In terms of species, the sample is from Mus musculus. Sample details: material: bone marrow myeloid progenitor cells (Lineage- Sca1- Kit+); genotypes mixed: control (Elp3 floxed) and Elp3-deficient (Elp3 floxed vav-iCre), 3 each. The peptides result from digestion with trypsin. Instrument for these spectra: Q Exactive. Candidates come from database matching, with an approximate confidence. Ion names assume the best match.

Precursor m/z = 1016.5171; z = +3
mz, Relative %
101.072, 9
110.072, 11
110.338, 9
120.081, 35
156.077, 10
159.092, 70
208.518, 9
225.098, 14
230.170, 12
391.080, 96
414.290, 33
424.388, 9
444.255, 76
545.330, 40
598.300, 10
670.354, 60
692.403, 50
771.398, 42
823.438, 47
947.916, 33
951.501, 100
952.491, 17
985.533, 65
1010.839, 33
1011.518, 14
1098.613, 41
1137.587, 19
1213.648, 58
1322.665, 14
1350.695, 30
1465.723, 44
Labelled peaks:
mz,ion
101.072,imm Q
110.072,imm H
120.081,imm F
159.092,imm W
230.170,intact tag
414.290,b(2)
444.255,y(4)
545.330,b(3)
670.354,y(6)
692.403,b(4)
771.398,y(7)
823.438,b(5)
951.501,b(6)
985.533,y(9)
1010.839,precursor-NH3+++
1098.613,y(10)
1137.587,b(7)
1213.648,y(11)
1322.665,b(9)
1350.695,y(12)
1465.723,y(13)
Top hit: (tmt)-ALMFMQWGQFLDHDITLTPEPATR (0.99)
Modifications: a TMT 6/10/11-plex tag on the N-terminus
Error: +1.5 ppm
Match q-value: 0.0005
Observed mass: 3046.529 Da